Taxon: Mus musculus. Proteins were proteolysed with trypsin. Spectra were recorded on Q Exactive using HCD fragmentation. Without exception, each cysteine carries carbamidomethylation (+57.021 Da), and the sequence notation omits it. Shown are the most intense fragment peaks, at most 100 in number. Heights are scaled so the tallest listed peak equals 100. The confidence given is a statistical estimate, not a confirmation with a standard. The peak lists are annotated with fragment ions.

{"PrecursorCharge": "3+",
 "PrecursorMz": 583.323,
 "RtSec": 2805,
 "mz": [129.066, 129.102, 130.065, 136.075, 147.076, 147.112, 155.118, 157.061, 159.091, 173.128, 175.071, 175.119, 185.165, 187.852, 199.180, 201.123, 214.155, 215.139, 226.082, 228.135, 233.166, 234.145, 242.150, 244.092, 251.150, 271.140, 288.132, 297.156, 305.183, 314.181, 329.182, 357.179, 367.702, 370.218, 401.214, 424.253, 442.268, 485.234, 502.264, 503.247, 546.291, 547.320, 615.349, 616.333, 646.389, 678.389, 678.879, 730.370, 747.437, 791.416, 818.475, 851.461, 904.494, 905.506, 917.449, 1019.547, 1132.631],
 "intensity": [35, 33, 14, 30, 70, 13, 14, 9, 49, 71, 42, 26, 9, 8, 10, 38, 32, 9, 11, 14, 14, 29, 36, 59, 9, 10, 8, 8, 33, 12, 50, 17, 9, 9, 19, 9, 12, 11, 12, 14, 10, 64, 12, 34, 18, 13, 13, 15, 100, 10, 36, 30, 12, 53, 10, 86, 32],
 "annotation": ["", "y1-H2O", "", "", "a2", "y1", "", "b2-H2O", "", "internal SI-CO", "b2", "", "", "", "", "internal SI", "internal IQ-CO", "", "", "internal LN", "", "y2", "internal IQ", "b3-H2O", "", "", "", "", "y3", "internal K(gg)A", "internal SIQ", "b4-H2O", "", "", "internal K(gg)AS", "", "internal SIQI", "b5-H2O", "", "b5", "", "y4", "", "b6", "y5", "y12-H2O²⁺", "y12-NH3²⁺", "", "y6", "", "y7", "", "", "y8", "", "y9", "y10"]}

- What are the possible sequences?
    SSSIQILNSATVK(gg)ASK | 99%

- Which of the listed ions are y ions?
  y1, y2, y3, y4, y5, y6, y7, y8, y9 and y10.